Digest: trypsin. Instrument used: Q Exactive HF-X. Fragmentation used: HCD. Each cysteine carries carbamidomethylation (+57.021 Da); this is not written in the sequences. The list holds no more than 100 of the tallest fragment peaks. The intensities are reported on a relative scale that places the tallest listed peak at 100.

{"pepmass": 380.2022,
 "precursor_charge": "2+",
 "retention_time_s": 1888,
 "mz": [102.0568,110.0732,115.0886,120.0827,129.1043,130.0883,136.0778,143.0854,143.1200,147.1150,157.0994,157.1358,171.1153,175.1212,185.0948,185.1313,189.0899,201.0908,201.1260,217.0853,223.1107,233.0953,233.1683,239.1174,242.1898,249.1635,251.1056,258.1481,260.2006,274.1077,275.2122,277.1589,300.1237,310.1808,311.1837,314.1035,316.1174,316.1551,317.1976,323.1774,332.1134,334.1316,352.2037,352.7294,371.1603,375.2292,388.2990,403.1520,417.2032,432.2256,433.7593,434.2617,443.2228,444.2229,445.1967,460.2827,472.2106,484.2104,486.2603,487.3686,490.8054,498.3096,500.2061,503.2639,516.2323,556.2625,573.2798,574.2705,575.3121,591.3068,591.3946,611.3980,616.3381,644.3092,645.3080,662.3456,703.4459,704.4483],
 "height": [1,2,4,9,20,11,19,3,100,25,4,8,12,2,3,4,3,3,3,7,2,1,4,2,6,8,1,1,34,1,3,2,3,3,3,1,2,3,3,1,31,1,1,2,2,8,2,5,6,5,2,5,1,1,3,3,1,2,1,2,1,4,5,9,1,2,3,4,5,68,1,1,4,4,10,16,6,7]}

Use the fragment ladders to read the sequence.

Since the precursor at m/z 380.2022 has charge 2+, its neutral mass is 758.390 Da.

Starting from water plus a proton (19.018), the y series reads from the C-terminus:
y1 147.1150: +128.0972 = K
y2 260.2006: +113.0856 = L/I
y4 460.2827: +200.0821 = maybe A + E; order not shown
y5 575.3121: +115.0294 = D
y6 662.3456: +87.0335 = S
From the last y ion to the whole peptide (MH+): 97.05 = P

b series, read from the N-terminus, beginning at a proton (1.007):
b2 185.0948: +184.0875 = maybe P + S; order not shown
b3 300.1237: +115.0289 = D
b4 371.1603: +71.0366 = A
b5 500.2061: +129.0458 = E
From the last b ion to the whole peptide (MH+, less water): 241.18 = maybe K + L/I; order not shown

Peptide match PSDAEIK; calc. mass 758.381 Da. The masses do not tell L from I, so that choice is not read from the ladders.

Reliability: confident, 99%
Peaks accounted for: Imm-E = 102.0568, y1-H2O+ = 129.1043, y1-NH3+ = 130.0883, y1+ = 147.1150, a2+ = 157.0994, b2+ = 185.0948, y2-H2O+ = 242.1898, y2+ = 260.2006, internal-SDA = 274.1077, b3+ = 300.1237, internal-DAE = 316.1174, b4+ = 371.1603, internal-SDAE = 403.1520, y4+ = 460.2827, a5+ = 472.2106, b5+ = 500.2061, y5+ = 575.3121, y6+ = 662.3456